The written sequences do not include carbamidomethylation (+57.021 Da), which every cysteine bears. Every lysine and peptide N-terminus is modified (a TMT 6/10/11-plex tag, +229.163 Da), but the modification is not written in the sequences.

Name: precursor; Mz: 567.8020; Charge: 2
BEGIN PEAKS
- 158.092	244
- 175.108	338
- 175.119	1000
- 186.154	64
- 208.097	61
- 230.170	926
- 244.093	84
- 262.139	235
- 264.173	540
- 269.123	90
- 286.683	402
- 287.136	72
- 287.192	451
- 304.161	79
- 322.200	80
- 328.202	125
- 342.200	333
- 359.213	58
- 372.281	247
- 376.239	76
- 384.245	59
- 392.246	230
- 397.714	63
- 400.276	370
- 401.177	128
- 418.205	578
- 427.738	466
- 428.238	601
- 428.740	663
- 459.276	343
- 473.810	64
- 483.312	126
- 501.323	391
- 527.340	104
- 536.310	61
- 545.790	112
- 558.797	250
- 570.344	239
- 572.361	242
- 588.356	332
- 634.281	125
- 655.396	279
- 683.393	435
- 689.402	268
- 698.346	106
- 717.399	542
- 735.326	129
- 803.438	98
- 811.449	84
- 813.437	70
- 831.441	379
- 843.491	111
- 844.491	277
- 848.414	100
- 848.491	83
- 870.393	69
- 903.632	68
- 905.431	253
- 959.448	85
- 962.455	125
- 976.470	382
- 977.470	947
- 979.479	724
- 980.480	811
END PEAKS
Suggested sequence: GITSENER
Probability: 99%
Theoretical neutral mass: 1133.5880 Da; Precursor error: +1.3 ppm; Cleavages seen: 7 of 7; Protein: Wolframin (WFS1, O76024); Position in protein: 154-161; Species: Homo sapiens; Order taken from the database: none
Fragment matches:
m/z 175.119: y1
m/z 304.161: y2
m/z 418.205: y3
m/z 634.281: y5
m/z 735.326: y6
m/z 848.414: y7
m/z 287.192: b1
m/z 400.276: b2
m/z 501.323: b3
m/z 588.356: b4
m/z 717.399: b5
m/z 831.441: b6
m/z 158.092: y1-NH3
m/z 287.136: y2-NH3
m/z 401.177: y3-NH3
m/z 483.312: b3-H2O
m/z 570.344: b4-H2O
m/z 813.437: b6-H2O
m/z 372.281: a2
m/z 689.402: a5
m/z 558.797: precursor-H2O 2+
m/z 230.170: intact tag

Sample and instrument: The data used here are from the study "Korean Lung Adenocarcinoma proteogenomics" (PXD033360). The sample under study is from Homo sapiens. Recorded for this sample: material: lung tissue; clinical group: never-smoker lung adenocarcinoma without EGFR or ALK alteration; extract: tryptic peptides, high-pH reversed-phase fraction, global proteome; fraction: 10. Digestion: trypsin. MS2 spectra: HCD, acquired on Q Exactive.